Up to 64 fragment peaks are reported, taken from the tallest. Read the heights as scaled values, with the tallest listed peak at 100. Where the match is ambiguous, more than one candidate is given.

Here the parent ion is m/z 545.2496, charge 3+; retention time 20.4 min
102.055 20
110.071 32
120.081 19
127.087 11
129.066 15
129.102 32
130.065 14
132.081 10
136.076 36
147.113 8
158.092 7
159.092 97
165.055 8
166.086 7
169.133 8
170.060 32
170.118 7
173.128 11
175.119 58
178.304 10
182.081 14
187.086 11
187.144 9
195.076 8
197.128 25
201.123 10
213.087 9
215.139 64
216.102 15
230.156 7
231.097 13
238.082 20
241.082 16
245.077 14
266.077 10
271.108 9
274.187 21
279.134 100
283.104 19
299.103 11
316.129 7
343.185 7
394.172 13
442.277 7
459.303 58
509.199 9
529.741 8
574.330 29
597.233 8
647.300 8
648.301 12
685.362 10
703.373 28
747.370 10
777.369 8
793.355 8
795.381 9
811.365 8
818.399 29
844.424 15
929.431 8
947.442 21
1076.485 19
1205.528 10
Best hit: EIWEEEDEDGKVR (firm)
Mods: none | Formula: C69H104N18O28 | Theoretical neutral mass: 1632.7267 Da | Explained intensity: 44% | From protein: 4-hydroxyphenylpyruvate dioxygenase (O3P69_012295, A0AAW0TD98) | Protein positions: 120-132 | Order not fixed by the main ion series: E1-W3, G10-K11
Ions assigned: [(102.055, "a1"), (158.092, "y1-NH3"), (159.092, "W immonium"), (175.119, "y1"), (215.139, "a2"), (230.156, "y4 2+"), (245.077, "internal ED"), (274.187, "y2"), (316.129, "internal WE"), (343.185, "y6-H2O 2+"), (442.277, "y4-NH3"), (459.303, "y4"), (529.741, "y9-H2O 2+"), (574.330, "y5"), (685.362, "y6-H2O"), (703.373, "y6"), (818.399, "y7"), (929.431, "y8-H2O"), (947.442, "y8"), (1076.485, "y9"), (1205.528, "y10")]

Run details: Sample: Scylla paramamosain. The digestion used trypsin. Fragmentation by HCD; spectra measured on Orbitrap Fusion Lumos.